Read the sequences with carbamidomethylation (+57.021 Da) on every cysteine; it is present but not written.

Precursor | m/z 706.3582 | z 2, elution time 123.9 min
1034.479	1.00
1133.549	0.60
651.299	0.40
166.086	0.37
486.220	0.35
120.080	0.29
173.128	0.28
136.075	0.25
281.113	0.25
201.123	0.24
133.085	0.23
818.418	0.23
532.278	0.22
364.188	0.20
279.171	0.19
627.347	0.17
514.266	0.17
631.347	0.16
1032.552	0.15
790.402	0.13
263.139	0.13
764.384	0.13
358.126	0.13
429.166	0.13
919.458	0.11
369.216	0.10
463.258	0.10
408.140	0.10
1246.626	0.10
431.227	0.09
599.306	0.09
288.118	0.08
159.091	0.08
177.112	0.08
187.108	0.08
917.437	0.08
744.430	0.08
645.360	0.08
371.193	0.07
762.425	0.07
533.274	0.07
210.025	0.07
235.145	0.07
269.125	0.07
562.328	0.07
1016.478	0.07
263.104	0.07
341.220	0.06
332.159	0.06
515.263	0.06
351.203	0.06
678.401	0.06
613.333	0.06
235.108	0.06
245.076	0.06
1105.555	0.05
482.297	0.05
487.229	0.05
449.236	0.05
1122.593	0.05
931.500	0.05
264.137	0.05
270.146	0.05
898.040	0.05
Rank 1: DRLEIYEDVLF - 99%
PTMs: none
Molecular formula: C65H98N14O21
Precursor mass error: -0.9 ppm
Backbone bonds with an ion: 7 of 10
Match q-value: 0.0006
Residues whose order the peaks leave open: D1-E4
Fragment annotation: imm. F 120.080, imm. Y 136.075, y1+ 166.086, y2+ 279.171, int. YED 408.140, b4+ 514.266, b5+ 627.347, b6+ 790.402, b7+ 919.458, b8-H2O+ 1016.478, b8+ 1034.479, a9+ 1105.555, y9-H2O+ 1122.593, b9+ 1133.549, b10+ 1246.626

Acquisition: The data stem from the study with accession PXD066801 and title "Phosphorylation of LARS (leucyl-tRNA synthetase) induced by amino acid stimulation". The sample was sourced from Homo sapiens. Sample details: strain: HEK293T; material: cells; genotype: overexpression of FLAG-tagged LARS; extract: anti-FLAG affinity purification, in-gel digest of LARS band. The protein sample was treated with trypsin for digestion. Run on Orbitrap Eclipse.